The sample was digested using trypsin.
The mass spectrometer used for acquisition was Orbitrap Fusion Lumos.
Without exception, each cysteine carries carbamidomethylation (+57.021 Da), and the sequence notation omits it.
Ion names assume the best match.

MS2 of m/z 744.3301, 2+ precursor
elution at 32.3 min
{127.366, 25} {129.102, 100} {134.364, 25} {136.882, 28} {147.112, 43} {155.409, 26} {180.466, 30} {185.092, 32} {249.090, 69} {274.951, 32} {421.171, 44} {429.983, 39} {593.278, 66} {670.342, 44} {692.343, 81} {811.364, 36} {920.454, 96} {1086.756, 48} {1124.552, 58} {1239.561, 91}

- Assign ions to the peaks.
  y1+ +K 147.112, y5+ 593.278, y6+ +V 692.343, y8+ +EV 920.454, y10+ +GF 1124.552, y11+ +D 1239.561, b2+ +M(+15.99)T 249.090, y1-H2O+ 129.102, b2-CH4SO+ 185.092, int. TDGF 421.171

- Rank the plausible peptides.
  M(+15.99)TDGFEVVSTEEK
Match confidence: very strong, 99%
Competing matches: nothing close

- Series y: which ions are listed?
  y1, y5, y6, y8, y10 and y11.